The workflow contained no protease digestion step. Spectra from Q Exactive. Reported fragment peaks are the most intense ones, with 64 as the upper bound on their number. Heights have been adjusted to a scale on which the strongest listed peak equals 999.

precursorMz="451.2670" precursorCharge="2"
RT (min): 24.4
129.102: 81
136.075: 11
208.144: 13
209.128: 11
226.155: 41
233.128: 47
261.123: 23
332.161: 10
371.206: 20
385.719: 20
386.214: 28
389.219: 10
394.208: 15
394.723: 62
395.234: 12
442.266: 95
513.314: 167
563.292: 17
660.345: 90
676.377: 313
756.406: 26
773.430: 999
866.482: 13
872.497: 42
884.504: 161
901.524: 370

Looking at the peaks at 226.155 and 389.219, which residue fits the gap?
Observed difference: 163.064. Matching residue: tyrosine (Y). Residue mass: 163.063.

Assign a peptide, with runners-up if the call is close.
1. KPYAGPRL, 99%

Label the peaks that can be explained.
513.31 (y5); 676.38 (y6); 773.43 (y7); 226.16 (b2); 389.22 (b3); 385.72 (b7(2+)); 756.41 (y7-17); 208.14 (b2-18); 209.13 (b2-17); 371.21 (b3-18); 442.27 (precursor-18(2+)); 901.52 (precursor); 233.13 (internal-PY-28); 261.12 (internal-PY); 332.16 (internal-PYA); 136.08 (Y immonium)

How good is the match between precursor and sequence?
By calculation the m/z is 451.2663, which means an error of +1.5 ppm.